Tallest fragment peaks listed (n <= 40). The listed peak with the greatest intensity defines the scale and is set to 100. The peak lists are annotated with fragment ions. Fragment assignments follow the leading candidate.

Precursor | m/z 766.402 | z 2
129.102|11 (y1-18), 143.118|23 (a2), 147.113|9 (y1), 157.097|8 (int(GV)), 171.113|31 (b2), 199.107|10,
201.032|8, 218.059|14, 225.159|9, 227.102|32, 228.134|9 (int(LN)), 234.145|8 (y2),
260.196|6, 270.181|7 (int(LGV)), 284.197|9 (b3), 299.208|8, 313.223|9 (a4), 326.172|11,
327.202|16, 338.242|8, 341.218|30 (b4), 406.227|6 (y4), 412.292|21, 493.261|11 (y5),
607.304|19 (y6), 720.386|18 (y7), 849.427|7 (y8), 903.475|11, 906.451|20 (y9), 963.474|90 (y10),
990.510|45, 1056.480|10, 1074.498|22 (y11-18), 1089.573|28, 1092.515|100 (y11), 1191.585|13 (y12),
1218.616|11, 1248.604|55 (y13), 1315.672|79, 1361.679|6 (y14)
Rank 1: GILGVEGGELNSTASK (99%)
Modified residues: none
Intensity explained: 62%
Stretches of unproven order: G1-I2, T13-A14

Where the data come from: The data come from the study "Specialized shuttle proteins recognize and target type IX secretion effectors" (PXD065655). The sample is from Flavobacterium johnsoniae. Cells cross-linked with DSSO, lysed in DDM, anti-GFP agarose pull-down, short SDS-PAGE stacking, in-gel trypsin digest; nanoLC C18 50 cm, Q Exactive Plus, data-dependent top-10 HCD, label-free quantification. Sample conditions: strain: CJ1827 (streptomycin-resistant derivative of ATCC 17061); material: cell lysate; medium: Casitone Yeast Extract (CYE); extract: anti-GFP co-immunoprecipitation after DSSO cross-linking. Proteolysis: trypsin. Source instrument: Q Exactive Plus. Peaks come from MaxQuant's processed lists, in which most multiply charged fragments are given as 1+.